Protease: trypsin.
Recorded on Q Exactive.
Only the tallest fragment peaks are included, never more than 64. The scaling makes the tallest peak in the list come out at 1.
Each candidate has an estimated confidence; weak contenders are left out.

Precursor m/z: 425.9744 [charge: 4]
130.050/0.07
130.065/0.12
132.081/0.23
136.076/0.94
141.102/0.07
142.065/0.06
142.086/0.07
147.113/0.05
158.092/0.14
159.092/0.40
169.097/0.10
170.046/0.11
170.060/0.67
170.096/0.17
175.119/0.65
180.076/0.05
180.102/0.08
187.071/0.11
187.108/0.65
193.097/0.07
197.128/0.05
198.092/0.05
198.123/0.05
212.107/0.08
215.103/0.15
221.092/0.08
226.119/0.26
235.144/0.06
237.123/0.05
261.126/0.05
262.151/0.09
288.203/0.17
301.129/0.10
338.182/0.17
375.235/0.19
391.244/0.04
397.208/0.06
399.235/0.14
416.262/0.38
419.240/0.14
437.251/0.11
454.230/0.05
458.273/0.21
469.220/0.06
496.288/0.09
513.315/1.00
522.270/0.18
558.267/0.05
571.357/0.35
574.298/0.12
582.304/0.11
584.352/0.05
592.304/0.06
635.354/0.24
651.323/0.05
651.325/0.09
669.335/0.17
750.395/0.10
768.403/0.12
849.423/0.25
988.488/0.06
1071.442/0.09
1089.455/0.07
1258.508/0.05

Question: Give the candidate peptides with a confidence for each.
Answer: PAIHYSVYGEAPQIR
Probability: 99%

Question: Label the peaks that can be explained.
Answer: 136.08 (Y immonium), 141.10 (a2), 158.09 (y1-NH3), 169.10 (b2), 175.12 (y1), 187.07 (GE internal), 187.11 (SV internal), 193.10 (YG-CO internal), 198.12 (PQ-CO internal), 221.09 (YG internal), 226.12 (PQ internal), 288.20 (y2), 301.13 (HY internal), 391.24 (a4), 399.24 (y3-NH3), 416.26 (y3), 419.24 (b4), 496.29 (y4-NH3), 513.32 (y4), 582.30 (b5), 584.35 (y5), 651.33 (b6-H2O), 669.34 (b6), 750.40 (b7-H2O), 768.40 (b7), 988.49 (b9)

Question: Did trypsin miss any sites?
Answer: No missed cleavages.

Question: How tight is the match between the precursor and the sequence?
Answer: The calculated m/z equals 425.9743; accordingly, the error equals +0.2 ppm.

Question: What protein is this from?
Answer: SMB domain-containing protein (F6VTD3), residues 252 to 266.

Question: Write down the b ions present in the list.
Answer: b2, b4, b5, b6, b7 and b9.